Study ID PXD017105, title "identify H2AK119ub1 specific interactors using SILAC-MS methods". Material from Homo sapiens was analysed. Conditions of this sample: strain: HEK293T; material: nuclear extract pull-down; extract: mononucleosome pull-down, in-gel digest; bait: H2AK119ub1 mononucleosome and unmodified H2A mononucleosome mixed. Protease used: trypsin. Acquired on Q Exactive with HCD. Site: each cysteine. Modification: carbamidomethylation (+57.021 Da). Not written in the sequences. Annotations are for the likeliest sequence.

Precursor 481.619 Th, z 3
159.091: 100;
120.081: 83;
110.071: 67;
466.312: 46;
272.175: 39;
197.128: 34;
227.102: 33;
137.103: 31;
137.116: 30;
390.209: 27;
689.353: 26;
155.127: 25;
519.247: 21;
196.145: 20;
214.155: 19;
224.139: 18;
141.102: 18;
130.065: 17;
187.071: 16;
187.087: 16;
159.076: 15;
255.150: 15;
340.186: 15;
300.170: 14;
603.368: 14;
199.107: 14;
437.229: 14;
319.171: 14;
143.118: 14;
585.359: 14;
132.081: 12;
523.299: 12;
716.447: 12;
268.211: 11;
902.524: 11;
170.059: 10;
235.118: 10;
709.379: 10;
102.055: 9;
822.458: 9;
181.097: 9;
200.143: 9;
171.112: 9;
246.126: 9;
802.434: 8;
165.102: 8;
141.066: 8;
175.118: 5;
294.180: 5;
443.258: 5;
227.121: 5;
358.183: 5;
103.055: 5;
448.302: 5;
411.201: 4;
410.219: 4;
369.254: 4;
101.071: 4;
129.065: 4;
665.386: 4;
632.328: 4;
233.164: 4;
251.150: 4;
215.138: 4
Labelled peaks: y1 (155.127), y2 (268.211), y3 (369.254), y4 (466.312), y5 (603.368), y6 (716.447), y7 (902.524), y1-H2O (137.116), y4-H2O (448.302), y5-H2O (585.359), y7-NH3++ (443.258), b2-H2O (224.139), b3-H2O (410.219), b3-NH3 (411.201), b4-H2O (523.299), b5-H2O (709.379), b6-H2O (822.458), a1 (101.071), a2 (214.155), int WLH (437.229), imm H (110.071), imm W (159.091)
Ranking:
1. QLWIWLHPTLK(+8.01): near certain, 99%
Mods: a heavy SILAC label on K11 | Chemical formula: C66[13C]6H107N15[15N]2O14 | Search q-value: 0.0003 | Protein: Ribonucleases P/MRP protein subunit POP1 (POP1, Q99575) | Position in protein: 326-336 | Measured neutral mass: 1441.835 Da | Order not shown by the fragments: Q1-I4